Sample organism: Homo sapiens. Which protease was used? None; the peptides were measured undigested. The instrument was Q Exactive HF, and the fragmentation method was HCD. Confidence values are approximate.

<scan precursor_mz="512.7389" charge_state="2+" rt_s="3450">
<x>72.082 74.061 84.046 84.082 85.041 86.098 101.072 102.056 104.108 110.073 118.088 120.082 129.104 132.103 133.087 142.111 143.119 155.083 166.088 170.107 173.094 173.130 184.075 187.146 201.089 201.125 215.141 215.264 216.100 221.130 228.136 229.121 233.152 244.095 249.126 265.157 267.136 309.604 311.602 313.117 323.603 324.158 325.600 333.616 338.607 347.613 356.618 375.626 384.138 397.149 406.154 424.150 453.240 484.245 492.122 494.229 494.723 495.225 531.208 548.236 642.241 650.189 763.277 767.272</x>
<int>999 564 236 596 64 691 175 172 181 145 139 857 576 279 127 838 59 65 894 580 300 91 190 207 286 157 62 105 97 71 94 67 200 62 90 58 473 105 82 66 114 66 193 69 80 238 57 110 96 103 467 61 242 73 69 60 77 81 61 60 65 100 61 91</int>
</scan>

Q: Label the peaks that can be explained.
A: y1 (166.088) | y2 (267.136) | b2 (201.089) | b5 (531.208) | y2-18 (249.126) | b6-17 (642.241) | a2 (173.094) | imm(V) (72.082) | imm(T) (74.061) | imm(E-18) (84.046) | imm(Q) (101.072) | imm(E) (102.056) | imm(F) (120.082)

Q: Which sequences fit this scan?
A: AEENSQVTF (very strong, 99%)

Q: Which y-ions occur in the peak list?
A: y1 and y2.

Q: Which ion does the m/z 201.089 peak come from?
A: m/z 201.089 is labelled b2, which refers to the first 2 residues (AE), charge 1+.

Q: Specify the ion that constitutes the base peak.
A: m/z 72.082 is labelled imm(V), which refers to the immonium ion of valine.